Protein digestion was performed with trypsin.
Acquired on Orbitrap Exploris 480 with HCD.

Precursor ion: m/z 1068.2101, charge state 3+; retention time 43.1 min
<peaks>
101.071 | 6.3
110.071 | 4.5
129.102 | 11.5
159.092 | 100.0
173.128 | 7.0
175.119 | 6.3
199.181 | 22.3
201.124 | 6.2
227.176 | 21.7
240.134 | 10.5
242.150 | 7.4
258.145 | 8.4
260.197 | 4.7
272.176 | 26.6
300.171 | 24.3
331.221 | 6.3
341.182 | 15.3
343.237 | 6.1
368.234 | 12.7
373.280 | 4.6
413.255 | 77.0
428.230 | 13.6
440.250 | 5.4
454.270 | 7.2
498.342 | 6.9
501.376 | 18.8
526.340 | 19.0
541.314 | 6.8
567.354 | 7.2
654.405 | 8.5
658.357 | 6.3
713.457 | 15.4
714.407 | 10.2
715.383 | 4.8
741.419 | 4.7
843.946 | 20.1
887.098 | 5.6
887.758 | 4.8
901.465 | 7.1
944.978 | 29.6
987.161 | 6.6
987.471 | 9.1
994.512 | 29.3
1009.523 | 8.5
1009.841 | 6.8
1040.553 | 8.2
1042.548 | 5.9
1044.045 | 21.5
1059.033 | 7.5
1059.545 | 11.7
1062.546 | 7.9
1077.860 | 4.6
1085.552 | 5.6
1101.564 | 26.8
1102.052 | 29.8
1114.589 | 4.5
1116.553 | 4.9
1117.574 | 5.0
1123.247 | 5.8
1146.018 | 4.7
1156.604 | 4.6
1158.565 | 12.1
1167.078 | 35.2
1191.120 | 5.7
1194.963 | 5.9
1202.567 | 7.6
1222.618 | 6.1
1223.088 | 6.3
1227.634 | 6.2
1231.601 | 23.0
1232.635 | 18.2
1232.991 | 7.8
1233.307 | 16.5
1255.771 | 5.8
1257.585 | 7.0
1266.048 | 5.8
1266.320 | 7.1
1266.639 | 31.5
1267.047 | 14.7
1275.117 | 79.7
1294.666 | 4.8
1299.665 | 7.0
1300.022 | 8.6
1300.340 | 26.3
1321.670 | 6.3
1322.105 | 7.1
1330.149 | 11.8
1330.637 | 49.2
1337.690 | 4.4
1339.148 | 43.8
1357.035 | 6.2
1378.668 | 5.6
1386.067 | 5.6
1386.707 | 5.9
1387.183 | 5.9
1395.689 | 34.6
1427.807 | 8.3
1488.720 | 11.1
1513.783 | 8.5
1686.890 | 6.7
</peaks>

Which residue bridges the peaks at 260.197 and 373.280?
For a gap of 113.083, the match is leucine or isoleucine (L/I), with residue mass 113.084.

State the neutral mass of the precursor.
3201.608 Da, i.e. (m/z − 1.00728) × 3.

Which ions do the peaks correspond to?
immonium Q 101.071
y1-H2O 129.102
immonium W 159.092
a2 199.181
b2 227.176
int(LQ) 242.150
y2 260.197
int(LW-CO) 272.176
int(LW) 300.171
int(PDK) 341.182
y3 373.280
b3 413.255
int(WLQ) 428.230
int(PDKI) 454.270
a4 498.342
y4 501.376
b4 526.340
int(LWLQ) 541.314
int(PDKIL) 567.354
b5 654.405
y6 713.457
y13++ 714.407
y16++ 843.946
y17++ 901.465
y18++ 944.978
y19++ 994.512
y20++ 1044.045
precursor-NH3+++ 1062.546
y21++ 1101.564
y22-NH3++ 1158.565
y22++ 1167.078
y23-NH3++ 1223.088
y23++ 1231.601
y24++ 1275.117
y25-H2O++ 1330.149
y25-NH3++ 1330.637
y25++ 1339.148
y26-NH3++ 1387.183
y26++ 1395.689
y13 1427.807
y27++ 1488.720
y16 1686.890

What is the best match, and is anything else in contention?
LLWLQSEMDVVSDGSDGDRLAAMPDKILK
Probability correct: 99%
Alternatives: nothing close